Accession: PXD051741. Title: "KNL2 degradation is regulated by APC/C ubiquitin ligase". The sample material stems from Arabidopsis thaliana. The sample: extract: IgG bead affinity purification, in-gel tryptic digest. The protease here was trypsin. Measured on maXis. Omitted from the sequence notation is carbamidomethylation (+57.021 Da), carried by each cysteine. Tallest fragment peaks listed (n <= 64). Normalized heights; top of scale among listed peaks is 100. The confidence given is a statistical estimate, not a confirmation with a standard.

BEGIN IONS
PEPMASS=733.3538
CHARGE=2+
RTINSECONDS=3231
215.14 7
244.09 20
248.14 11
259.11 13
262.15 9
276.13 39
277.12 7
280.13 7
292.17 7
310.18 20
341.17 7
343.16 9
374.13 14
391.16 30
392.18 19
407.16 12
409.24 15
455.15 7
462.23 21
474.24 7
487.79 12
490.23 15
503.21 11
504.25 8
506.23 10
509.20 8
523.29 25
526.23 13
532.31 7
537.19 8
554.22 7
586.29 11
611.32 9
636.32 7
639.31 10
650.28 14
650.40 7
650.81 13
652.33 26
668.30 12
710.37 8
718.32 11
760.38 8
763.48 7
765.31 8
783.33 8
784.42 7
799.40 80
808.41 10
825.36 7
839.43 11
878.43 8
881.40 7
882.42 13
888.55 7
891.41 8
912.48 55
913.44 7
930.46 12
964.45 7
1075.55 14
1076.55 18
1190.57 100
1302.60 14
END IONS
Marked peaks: y2 (310.18) | y3 (409.24) | y4 (523.29) | y5 (652.33) | y6 (799.40) | y7 (912.48) | y8 (1075.55) | y9 (1190.57) | b2 (276.13) | b3 (391.16) | b4 (554.22) | y2-H2O (292.17) | y10-H2O++ (650.81) | b2-NH3 (259.11) | b3-NH3 (374.13) | b5-NH3 (650.28) | a2 (248.14) | a4 (526.23) | QD internal (244.09) | ENV internal (343.16) | QDY internal (407.16) | FENV internal (490.23) | LFEN internal (504.25) | y8 isotope (1076.55)
First choice: FQDYLFENVYK
Confidence: high
Theoretical neutral mass: 1464.6925 Da; Explained intensity: 61%; Bonds covered: 8 of 10; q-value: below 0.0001; Order not fixed by the main ion series: F1-Q2, Y10-K11